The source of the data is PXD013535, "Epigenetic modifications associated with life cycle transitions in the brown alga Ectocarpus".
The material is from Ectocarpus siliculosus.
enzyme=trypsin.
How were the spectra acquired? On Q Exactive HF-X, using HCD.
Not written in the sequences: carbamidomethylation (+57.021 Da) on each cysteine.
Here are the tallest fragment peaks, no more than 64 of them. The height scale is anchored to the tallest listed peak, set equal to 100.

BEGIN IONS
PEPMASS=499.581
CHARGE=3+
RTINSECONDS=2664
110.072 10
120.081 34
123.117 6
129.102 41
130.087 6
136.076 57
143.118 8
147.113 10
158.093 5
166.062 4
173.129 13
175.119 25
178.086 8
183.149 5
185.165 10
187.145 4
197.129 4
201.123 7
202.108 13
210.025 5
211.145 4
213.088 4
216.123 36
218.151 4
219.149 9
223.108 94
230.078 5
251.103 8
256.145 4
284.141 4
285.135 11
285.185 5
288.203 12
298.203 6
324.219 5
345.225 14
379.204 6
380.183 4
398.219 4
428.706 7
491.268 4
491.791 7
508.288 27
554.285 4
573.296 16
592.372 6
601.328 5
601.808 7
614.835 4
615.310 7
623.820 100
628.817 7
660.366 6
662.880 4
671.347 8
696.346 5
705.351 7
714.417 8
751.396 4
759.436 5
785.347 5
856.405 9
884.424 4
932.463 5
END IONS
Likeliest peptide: SYTGRNFYYGIR
Confidence: very strong, 99%
Modified residues: none
Elemental formula: C69H97N19O19
Calculated mass: 1495.7208 Da
Bond coverage: 9 of 11
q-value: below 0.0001
From protein: transketolase (Esi_0002_0327, D7FQF5)
Protein positions: 466-477
Residues the ladder does not order: G4-R5, N6-F7
What each peak is:
y1 175.119
y2 288.203
y3 345.225
y4 508.288
y5 671.347
y7 932.463
y9²⁺ 573.296
y10²⁺ 623.820
y11²⁺ 705.351
b2 251.103
y1-NH3 158.093
y10-NH3²⁺ 615.310
y11-H2O²⁺ 696.346
a2 223.108
Imm-F 120.081
Imm-Y 136.076